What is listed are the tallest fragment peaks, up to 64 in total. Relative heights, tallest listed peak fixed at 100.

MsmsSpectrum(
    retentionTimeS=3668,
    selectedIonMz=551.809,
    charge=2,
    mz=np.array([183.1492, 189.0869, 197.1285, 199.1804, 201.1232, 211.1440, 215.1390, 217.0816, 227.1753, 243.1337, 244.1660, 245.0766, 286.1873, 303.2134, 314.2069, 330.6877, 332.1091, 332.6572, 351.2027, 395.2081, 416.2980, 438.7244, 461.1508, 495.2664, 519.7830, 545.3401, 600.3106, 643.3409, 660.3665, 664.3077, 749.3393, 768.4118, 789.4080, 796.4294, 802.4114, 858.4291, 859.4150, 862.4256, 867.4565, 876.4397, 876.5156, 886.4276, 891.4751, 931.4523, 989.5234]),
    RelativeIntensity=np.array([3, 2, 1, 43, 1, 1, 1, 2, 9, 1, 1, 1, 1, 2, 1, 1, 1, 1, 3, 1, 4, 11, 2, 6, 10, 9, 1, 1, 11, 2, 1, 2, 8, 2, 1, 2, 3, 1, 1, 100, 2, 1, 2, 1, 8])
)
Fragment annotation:
303.2134,y2 +KR
416.2980,y3 +L
545.3401,y4 +E
660.3665,y5 +D
330.6877,y5^2
789.4080,y6 +E
395.2081,y6^2
876.4397,y7 +S
438.7244,y7^2
989.5234,y8 +I
495.2664,y8^2
227.1753,b2 +LI
314.2069,b3 +S
286.1873,y2-NH3
643.3409,y5-NH3
858.4291,y7-H2O
859.4150,y7-NH3
199.1804,a2
189.0869,SE-CO internal
201.1232,IS internal
215.1390,EL-CO internal
217.0816,SE internal
243.1337,EL internal
245.0766,ED internal
332.1091,SED internal
461.1508,SEDE internal
Likeliest peptide: LISEDELKR, probability 0.99
Modifications: none
Chemical formula: C47H83N13O17
Monoisotopic mass: 1101.6030 Da
Intensity explained: 86%
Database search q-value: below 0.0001
Neutral mass: 1101.603 Da
Stretches of unproven order: K8-R9

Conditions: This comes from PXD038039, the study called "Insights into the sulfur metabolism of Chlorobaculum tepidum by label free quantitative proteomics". Sample: Chlorobaculum tepidum TLS. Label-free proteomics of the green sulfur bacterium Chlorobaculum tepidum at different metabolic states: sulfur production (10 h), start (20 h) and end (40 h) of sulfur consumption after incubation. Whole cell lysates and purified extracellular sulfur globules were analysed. The sample: material: whole cell lysate; time: 40 hours post incubation. The sample was digested using trypsin. Precursors were fragmented using HCD.